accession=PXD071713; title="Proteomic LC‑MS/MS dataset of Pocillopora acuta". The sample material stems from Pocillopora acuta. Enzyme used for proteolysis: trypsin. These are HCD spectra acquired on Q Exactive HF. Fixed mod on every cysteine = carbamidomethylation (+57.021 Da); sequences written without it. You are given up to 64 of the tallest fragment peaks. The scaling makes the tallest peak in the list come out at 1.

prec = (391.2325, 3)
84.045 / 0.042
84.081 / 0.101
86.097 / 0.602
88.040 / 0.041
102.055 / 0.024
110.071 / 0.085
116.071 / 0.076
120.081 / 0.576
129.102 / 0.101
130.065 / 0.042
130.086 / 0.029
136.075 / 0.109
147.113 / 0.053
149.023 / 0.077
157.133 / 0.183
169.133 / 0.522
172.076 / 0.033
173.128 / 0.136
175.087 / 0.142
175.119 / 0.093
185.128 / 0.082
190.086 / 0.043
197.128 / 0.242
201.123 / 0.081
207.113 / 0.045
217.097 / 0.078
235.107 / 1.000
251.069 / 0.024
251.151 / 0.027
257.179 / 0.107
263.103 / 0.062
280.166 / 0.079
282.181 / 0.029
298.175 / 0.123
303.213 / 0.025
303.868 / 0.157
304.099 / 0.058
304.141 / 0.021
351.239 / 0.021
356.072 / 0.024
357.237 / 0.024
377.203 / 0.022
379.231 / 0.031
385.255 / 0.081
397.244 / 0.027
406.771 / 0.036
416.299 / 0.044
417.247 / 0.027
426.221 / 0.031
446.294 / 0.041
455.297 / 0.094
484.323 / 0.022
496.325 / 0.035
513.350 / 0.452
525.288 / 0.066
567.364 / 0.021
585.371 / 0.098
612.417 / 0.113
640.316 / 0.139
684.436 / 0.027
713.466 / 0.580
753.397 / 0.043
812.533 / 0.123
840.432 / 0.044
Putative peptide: DFPVTVPLRK, confident
Calculated mass: 1170.6761 Da
Precursor error: -0.4 ppm
Explained intensity: 74%
Neutral mass: 1170.676 Da
Order not shown by the fragments: D1-F2
Fragment assignments:
84.08	immonium K-NH3
86.10	immonium L/I
88.04	a(1)
120.08	immonium F
129.10	y(1)-H2O
130.09	y(1)-NH3
147.11	y(1)
169.13	internal PV-CO
173.13	internal VT-CO
197.13	internal PV
201.12	internal VT
235.11	a(2)
257.18	y(4)++
263.10	b(2)
280.17	internal PVT-H2O
298.18	internal PVT
303.21	y(2)
303.87	y(8)+++
357.24	y(6)++
397.24	internal PVTV
406.77	y(7)++
416.30	y(3)
446.29	y(8)-H2O++
455.30	y(8)++
496.33	y(4)-NH3
513.35	y(4)
612.42	y(5)
713.47	y(6)
812.53	y(7)